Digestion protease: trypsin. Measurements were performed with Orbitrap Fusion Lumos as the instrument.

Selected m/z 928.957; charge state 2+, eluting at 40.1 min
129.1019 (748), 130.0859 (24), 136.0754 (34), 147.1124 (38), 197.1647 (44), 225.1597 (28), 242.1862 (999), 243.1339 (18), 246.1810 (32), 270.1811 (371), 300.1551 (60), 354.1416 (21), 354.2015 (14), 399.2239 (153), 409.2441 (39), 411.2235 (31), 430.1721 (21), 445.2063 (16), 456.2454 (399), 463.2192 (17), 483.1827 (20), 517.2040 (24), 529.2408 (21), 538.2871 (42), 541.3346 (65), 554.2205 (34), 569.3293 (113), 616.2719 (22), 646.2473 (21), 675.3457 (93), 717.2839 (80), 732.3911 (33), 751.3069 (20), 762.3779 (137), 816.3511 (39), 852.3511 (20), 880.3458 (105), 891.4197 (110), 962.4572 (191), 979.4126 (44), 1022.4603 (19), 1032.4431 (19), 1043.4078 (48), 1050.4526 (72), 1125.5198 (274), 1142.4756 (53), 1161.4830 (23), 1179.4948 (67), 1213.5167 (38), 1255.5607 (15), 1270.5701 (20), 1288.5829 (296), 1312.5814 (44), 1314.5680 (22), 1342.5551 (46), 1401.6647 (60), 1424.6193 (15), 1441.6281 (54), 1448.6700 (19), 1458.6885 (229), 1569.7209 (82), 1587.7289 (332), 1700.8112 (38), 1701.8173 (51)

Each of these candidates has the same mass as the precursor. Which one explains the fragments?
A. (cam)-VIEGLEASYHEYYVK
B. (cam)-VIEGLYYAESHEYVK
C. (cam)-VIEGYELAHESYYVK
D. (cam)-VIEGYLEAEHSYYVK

B: (cam)-VIEGLYYAESHEYVK.

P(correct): 85%
Fragment ions: 129.1019: a1; 130.0859: y1-NH3; 136.0754: immonium Y; 147.1124: y1; 242.1862: a2; 243.1339: int(IE); 246.1810: y2; 270.1811: b2; 300.1551: int(IEG); 354.1416: int(ESH); 399.2239: b3; 409.2441: y3; 430.1721: int(HEY); 456.2454: b4; 463.2192: int(EGLY); 483.1827: int(ESHE); 517.2040: int(SHEY); 529.2408: int(HEYV); 538.2871: y4; 541.3346: a5; 569.3293: b5; 675.3457: y5; 732.3911: b6; 762.3779: y6; 891.4197: y7; 962.4572: y8; 1125.5198: y9; 1270.5701: y10-H2O; 1288.5829: y10; 1401.6647: y11; 1448.6700: b12; 1458.6885: y12; 1569.7209: y13-H2O; 1587.7289: y13; 1700.8112: y14; 1701.8173: y14+i